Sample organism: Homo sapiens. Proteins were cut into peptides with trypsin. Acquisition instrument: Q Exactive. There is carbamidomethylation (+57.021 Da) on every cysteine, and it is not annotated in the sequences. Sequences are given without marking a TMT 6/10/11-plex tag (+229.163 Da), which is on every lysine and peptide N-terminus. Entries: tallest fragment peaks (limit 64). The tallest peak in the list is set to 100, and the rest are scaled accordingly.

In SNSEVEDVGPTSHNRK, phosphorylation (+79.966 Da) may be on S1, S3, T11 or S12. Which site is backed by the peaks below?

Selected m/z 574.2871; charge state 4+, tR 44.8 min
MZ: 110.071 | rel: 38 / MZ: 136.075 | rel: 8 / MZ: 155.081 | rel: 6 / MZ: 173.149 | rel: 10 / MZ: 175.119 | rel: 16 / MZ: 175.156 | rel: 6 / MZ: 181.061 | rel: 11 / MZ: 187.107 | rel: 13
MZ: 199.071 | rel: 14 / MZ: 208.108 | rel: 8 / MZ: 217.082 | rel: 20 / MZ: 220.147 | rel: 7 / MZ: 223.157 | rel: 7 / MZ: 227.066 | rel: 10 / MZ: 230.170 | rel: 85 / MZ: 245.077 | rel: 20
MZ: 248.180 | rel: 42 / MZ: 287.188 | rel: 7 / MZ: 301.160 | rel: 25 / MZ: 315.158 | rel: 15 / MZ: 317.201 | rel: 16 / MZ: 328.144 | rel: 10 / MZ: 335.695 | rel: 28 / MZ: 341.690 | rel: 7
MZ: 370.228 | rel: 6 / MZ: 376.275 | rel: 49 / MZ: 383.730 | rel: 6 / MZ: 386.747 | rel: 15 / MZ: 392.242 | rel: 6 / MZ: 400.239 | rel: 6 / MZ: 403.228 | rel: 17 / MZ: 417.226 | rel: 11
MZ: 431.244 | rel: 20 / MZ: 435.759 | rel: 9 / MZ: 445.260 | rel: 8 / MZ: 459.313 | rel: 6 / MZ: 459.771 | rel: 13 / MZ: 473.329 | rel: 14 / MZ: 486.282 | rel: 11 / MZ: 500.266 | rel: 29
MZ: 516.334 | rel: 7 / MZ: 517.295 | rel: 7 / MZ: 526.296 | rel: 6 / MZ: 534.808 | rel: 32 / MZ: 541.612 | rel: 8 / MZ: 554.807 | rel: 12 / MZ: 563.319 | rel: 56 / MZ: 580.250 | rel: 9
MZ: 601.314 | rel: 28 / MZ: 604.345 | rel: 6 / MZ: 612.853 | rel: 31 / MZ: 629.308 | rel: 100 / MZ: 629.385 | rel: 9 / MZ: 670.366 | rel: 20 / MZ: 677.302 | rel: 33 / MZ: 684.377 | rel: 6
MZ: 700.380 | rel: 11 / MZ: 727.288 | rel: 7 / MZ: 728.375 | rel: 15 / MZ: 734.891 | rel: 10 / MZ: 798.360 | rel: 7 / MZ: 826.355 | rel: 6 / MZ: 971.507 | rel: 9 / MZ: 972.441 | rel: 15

The modification lies on S3, hence SNS(ph)EVEDVGPTSHNRK. Placement on S3 fits b1 at 317.201 and b2 at 431.244; placement on S1 does not. y7++ at 534.808, y8++ at 563.319 and y9++ at 612.853 will fit S3 but will not fit T11. On the basis of y7++ at 534.808, y8++ at 563.319 and y9++ at 612.853, the site that fits is S3, not S12.

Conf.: secure
Identified fragments: b4-H3PO4 at 629.308; cleaved tag at 230.170; y8++ at 563.319; y1 at 376.275; imm(H) at 110.071; y7++ at 534.808; y9++ at 612.853; b3-H3PO4 at 500.266; int(ED) at 245.077; int(ED-CO) at 217.082; y10++ at 670.366; b2 at 431.244; b1 at 317.201; b7-H3PO4 at 972.441; b5-H3PO4 at 728.375; y8-NH3++ at 554.807; y6++ at 486.282; y11++ at 734.891; int(ED-H2O) at 227.066; y5++ at 435.759; b4 at 727.288; a5 at 798.360; y4++ at 392.242; y9-NH3++ at 604.345; b5 at 826.355; int(GP) at 155.081; y4-NH3++ at 383.730; y7-NH3++ at 526.296